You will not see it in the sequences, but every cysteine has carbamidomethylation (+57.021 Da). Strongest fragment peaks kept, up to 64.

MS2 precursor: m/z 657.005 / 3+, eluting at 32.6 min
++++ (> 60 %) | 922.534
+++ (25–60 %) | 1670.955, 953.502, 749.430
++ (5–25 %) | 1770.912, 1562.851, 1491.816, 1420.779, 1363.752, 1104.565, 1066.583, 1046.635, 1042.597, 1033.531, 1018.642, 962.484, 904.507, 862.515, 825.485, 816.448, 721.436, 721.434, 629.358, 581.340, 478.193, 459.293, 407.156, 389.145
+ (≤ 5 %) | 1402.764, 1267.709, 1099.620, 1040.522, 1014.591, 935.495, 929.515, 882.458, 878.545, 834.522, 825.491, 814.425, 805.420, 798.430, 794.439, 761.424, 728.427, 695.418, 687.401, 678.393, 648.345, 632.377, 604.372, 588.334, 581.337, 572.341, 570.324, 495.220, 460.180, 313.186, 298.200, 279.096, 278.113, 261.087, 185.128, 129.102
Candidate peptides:
1. (+27.99)-YSQAAGPSLIHEVEPSKK, 80%
Neutral mass: 1967.993 Da
Annotated peaks: {"129.10": "y1-H2O", "261.09": "b2-H2O", "279.10": "b2", "313.19": "internal PSK", "389.15": "b3-H2O", "407.16": "b3", "459.29": "y4", "460.18": "b4-H2O", "478.19": "b4", "495.22": "internal HEVE", "570.32": "y5-H2O", "581.34": "y10-H2O(2+)", "588.33": "y5", "687.40": "y6", "798.43": "y7-H2O", "816.45": "y7", "935.50": "y8-H2O", "953.50": "y8", "1066.58": "y9", "1363.75": "y12", "1402.76": "y13-H2O", "1420.78": "y13", "1491.82": "y14", "1562.85": "y15"}

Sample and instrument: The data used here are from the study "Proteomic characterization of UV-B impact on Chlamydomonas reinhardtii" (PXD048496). Organism of origin: Chlamydomonas reinhardtii. Recorded for this sample: material: cells, membrane-enriched pellet; treatment: UV-B; time: 16 h; medium: High Salt Medium. Digested with trypsin. Measurements were performed with Q Exactive HF as the instrument.